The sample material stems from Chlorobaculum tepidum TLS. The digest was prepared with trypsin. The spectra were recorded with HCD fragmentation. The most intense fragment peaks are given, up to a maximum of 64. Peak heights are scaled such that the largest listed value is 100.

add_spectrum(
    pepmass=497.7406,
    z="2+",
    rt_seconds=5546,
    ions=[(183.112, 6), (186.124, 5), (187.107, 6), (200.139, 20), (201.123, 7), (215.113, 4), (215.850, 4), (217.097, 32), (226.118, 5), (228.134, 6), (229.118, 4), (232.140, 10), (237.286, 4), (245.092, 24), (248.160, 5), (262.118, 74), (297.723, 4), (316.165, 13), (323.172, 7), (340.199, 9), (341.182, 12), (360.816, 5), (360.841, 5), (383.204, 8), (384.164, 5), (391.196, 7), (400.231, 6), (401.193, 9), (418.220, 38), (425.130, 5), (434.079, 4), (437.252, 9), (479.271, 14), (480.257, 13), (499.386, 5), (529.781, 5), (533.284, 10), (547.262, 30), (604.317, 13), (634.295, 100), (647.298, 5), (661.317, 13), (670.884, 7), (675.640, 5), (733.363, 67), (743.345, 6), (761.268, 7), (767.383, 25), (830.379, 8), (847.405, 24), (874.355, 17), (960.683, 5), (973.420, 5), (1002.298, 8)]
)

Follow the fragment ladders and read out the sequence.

The precursor's neutral mass is 993.467 Da, given m/z 497.7406 and charge 2+.

y series, read from the C-terminus, beginning at water plus a proton (19.018):
y2 232.140: +213.122 = a gap, perhaps G + R, or N + V
y3 418.220: +186.080 = W
y4 547.262: +129.042 = E
y5 634.295: +87.033 = S
y6 733.363: +99.068 = V
y7 847.405: +114.042 = N
Remaining mass between the last y ion and MH+: 147.07 = F

These steps get as far as FNVSEW[gap 213.122], leaving the gaps open.

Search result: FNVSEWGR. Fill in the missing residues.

GR accounts for the 213.122 gap (calc. 213.123).
Total: 993.467 Da calculated, 993.467 Da from the precursor.

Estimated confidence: 0.99
Assignments: 232.140 y2 +GR, 418.220 y3 +W, 547.262 y4 +E, 634.295 y5 +S, 733.363 y6 +V, 847.405 y7 +N, 262.118 b2 +FN, 215.113 y2-NH3, 401.193 y3-NH3, 830.379 y7-NH3, 245.092 b2-NH3, 187.107 internal VS